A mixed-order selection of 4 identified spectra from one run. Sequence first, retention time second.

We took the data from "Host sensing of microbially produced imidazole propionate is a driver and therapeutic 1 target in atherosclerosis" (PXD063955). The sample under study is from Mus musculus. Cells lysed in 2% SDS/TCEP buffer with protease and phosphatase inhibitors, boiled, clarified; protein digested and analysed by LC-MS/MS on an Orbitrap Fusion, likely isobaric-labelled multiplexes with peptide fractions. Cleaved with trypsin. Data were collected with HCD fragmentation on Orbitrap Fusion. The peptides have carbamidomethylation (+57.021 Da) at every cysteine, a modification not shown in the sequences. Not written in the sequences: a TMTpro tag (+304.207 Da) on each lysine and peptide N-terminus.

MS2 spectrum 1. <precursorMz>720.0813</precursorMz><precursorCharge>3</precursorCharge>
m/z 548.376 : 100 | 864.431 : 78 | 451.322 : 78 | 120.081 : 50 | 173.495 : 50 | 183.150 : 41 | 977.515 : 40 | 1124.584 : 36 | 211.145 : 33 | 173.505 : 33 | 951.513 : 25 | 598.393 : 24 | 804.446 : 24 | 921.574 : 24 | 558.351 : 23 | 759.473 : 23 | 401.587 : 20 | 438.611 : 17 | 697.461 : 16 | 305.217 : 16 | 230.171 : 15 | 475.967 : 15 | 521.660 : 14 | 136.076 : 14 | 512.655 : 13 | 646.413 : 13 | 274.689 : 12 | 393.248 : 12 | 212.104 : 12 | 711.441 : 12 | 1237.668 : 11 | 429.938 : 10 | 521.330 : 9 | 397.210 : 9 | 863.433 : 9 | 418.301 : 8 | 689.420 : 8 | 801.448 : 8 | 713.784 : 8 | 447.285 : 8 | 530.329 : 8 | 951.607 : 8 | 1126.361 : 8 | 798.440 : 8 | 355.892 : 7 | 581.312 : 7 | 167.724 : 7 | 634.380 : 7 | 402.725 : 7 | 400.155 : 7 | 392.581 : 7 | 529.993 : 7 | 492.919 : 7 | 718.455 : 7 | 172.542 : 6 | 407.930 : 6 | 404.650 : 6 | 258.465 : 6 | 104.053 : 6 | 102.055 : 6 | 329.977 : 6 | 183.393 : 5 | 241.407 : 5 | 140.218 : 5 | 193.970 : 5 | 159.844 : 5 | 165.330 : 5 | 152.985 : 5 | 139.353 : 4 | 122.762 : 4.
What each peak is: 451.322 -> y1 +K, 548.376 -> y2 +P, 274.689 -> y2 2+, 711.441 -> y3 +Y, 921.574 -> y5 +PL, 634.380 -> b3 +SIE, 864.431 -> b5 +DD, 977.515 -> b6 +I, 1124.584 -> b7 +F, 1237.668 -> b8 +I, 102.055 -> immonium E, 120.081 -> immonium F, 136.076 -> immonium Y, 305.217 -> tag ion
Leading candidate: SIEDDIFIPLYPK (0.99)
Elution time: 314.4 minutes

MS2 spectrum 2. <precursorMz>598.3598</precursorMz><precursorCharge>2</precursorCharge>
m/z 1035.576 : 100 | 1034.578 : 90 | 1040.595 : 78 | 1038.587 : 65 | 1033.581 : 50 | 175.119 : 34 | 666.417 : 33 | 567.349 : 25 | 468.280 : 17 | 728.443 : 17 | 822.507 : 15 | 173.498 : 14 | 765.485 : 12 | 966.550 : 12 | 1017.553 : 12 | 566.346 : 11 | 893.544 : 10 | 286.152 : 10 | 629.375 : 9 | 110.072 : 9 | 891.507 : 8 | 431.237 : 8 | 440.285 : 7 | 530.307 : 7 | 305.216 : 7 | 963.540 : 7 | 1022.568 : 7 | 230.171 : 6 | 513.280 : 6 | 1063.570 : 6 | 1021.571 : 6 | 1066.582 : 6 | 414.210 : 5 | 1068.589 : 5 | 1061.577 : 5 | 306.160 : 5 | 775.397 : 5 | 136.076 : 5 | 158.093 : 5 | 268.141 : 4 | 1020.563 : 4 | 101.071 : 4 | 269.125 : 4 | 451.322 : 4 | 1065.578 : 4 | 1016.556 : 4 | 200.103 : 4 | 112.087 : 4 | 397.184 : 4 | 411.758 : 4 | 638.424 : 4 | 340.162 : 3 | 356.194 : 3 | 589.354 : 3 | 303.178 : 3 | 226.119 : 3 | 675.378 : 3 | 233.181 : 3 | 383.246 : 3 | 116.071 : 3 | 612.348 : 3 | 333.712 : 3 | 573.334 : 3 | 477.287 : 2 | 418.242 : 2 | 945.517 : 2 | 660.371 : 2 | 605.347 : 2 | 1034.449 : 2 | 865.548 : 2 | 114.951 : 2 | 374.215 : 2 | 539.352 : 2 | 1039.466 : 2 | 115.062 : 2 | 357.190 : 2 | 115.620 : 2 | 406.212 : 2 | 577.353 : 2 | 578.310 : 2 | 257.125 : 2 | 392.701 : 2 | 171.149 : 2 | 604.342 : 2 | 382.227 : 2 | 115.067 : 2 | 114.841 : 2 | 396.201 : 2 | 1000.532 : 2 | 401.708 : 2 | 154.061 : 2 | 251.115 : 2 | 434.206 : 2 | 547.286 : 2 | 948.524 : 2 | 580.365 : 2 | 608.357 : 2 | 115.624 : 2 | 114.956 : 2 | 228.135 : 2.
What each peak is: 175.119 -> y1 +R, 303.178 -> y2 +Q, 374.215 -> y3 +A, 431.237 -> y4 +G, 530.307 -> y5 +V, 629.375 -> y6 +V, 728.443 -> y7 +V, 468.280 -> b1 +Y, 567.349 -> b2 +V, 666.417 -> b3 +V, 765.485 -> b4 +V, 822.507 -> b5 +G, 893.544 -> b6 +A, 158.093 -> y1-NH3, 286.152 -> y2-NH3, 357.190 -> y3-NH3, 414.210 -> y4-NH3, 513.280 -> y5-NH3, 612.348 -> y6-NH3, 440.285 -> a1, 539.352 -> a2, 638.424 -> a3, 865.548 -> a6, 589.354 -> p-H2O 2+, 228.135 -> internal VGA, 257.125 -> internal GAQ, 356.194 -> internal VGAQ, 101.071 -> immonium Q, 112.087 -> immonium R-NH3, 136.076 -> immonium Y, 305.216 -> tag ion
Leading candidate: YVVVGAQR (0.99)
Elution time: 86.6 minutes

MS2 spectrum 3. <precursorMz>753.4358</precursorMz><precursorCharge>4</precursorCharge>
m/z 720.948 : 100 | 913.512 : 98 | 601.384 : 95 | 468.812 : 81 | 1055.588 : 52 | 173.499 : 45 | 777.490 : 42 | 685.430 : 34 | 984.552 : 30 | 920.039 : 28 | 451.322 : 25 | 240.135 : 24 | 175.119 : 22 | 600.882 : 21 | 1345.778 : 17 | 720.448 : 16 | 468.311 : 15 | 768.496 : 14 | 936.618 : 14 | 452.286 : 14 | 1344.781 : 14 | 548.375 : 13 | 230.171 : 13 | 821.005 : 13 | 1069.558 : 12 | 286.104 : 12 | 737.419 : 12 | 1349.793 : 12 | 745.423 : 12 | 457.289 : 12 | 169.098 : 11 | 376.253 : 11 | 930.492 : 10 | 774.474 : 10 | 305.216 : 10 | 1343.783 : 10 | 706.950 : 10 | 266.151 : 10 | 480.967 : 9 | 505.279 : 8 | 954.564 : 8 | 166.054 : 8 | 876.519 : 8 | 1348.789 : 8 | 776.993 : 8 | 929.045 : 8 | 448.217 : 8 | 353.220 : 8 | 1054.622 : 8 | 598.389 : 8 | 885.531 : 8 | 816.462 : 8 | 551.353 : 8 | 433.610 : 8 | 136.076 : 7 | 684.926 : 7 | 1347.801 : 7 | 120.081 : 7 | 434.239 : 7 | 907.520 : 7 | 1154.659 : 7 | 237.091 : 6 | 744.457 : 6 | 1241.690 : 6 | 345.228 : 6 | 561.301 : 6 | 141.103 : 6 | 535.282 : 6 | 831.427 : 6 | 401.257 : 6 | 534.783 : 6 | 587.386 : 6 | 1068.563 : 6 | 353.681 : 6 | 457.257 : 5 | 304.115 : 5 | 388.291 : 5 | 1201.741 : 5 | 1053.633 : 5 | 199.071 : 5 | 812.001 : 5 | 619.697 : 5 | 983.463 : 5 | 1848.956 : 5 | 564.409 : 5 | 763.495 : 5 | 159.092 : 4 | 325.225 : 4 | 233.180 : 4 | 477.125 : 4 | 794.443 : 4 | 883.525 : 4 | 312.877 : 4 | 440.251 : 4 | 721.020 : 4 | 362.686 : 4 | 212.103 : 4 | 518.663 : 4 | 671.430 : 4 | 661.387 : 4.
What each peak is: 175.119 -> y1 +R, 448.217 -> y4 +SAD, 561.301 -> y5 +L, 745.423 -> y7 +AL, 816.462 -> y8 +A, 913.512 -> y9 +P, 457.257 -> y9 2+, 984.552 -> y10 +A, 1055.588 -> y11 +A, 1154.659 -> y12 +V, 1241.690 -> y13 +S, 936.618 -> b3 +QAK, 468.812 -> b3 2+, 601.384 -> b6 2+ +PPA, 685.430 -> b8 2+ +PA, 720.948 -> b9 2+ +A, 777.490 -> b10 2+ +I, 821.005 -> b11 2+ +S, 885.531 -> b12 2+ +E, 929.045 -> b13 2+ +S, 812.001 -> b11-H2O 2+, 876.519 -> b12-H2O 2+, 920.039 -> b13-H2O 2+, 141.103 -> internal PA-CO, 169.098 -> internal PA, 240.135 -> internal APA, 266.151 -> internal PPA, 286.104 -> internal SES-H2O, 304.115 -> internal SES, 353.220 -> internal PAAI, 434.239 -> internal PPAPA, 440.251 -> internal PAAIS, 505.279 -> internal PPAPAA, 305.216 -> tag ion
Leading candidate: QAKPPAPAAISESVAAPAALLSADR (0.95)
Probably mixed in: FVADGIFK/2 at m/z 752.96, with 451.322 -> y1, 551.353 -> b2, 598.389 -> y2, 737.419 -> b4, 768.496 -> y4, 794.443 -> b5, 883.525 -> y5, 907.520 -> b6, 954.564 -> y6, 1053.633 -> y7
Elution time: 227.5 minutes

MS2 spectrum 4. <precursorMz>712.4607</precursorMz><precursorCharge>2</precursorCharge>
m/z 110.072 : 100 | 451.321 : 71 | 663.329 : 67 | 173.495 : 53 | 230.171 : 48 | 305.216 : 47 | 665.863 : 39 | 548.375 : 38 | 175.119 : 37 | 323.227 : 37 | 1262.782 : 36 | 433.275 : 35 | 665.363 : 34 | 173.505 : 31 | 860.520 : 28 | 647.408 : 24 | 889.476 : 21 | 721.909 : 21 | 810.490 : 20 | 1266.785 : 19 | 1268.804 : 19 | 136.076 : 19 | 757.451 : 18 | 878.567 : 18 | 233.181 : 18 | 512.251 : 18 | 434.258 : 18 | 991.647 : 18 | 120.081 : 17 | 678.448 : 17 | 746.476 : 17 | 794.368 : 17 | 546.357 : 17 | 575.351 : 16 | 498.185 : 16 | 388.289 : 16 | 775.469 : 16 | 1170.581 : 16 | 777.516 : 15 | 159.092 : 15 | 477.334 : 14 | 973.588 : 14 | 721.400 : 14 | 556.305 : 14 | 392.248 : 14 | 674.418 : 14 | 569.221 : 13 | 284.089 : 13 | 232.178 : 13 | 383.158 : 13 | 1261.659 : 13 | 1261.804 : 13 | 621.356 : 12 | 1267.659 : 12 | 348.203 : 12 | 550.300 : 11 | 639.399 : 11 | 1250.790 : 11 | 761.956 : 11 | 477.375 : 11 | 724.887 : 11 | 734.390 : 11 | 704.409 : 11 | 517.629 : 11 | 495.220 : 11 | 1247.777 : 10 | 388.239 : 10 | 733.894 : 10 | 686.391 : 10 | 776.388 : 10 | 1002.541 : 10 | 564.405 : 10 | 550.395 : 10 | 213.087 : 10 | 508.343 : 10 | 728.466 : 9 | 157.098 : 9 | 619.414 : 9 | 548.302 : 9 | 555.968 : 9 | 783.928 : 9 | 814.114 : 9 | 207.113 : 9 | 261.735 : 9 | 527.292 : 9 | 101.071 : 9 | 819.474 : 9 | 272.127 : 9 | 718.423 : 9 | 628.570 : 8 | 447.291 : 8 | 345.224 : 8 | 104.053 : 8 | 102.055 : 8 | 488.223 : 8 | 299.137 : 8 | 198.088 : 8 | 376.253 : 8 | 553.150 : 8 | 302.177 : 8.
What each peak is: 451.321 -> y1 +K, 564.405 -> y2 +L, 678.448 -> y3 +N, 777.516 -> y4 +V, 878.567 -> y5 +T, 991.647 -> y6 +L, 433.275 -> b1 +Q, 546.357 -> b2 +L, 647.408 -> b3 +T, 746.476 -> b4 +V, 860.520 -> b5 +N, 728.466 -> b4-H2O, 619.414 -> a3, 101.071 -> immonium Q, 305.216 -> tag ion
Leading candidate: QLTVNLK (0.99)
Elution time: 144.6 minutes